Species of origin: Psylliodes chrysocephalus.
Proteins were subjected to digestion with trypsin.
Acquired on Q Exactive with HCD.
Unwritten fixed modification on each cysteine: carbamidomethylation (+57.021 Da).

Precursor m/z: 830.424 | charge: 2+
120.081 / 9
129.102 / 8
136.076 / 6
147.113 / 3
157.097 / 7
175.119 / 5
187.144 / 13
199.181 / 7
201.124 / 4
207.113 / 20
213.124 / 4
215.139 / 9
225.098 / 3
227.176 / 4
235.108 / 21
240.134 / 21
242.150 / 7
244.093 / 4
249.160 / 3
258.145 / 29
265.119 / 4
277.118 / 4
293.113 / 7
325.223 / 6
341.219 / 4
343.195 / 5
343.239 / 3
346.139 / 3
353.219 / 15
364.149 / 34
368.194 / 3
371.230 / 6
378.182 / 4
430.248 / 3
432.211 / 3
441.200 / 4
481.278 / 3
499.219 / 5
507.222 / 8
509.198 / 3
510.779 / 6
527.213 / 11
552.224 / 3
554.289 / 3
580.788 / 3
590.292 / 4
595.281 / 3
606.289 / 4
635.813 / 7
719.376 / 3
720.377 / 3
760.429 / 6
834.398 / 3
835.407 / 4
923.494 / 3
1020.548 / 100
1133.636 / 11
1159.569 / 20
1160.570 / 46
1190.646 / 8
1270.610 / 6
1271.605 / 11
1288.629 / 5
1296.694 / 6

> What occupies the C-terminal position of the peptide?
R, arginine.

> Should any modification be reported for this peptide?
No, there is none to report.

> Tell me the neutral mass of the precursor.
That works out to 1658.833 Da: (m/z − 1.00728) × 2.

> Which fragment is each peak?
mz,ion
175.119,y1 +R
760.429,y7
923.494,y8 +Y
1020.548,y9 +P
510.779,y9^2+
1133.636,y10 +L
1296.694,y11 +Y
235.108,b2 +SF
364.149,b3 +E
527.213,b4 +Y
346.139,b3-H2O
509.198,b4-H2O
207.113,a2
499.219,a4
240.134,int ASV-H2O
258.145,int ASV
265.119,int EY-CO
277.118,int FE
293.113,int EY
371.230,int ASVI
120.081,F immonium
136.076,Y immonium

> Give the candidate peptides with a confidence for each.
SFEYLPYSQASVIR (99%)

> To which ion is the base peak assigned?
It is y9 at m/z 1020.548: the last 9 residues (PYSQASVIR), charge 1+.

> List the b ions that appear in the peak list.
b2, b3 and b4.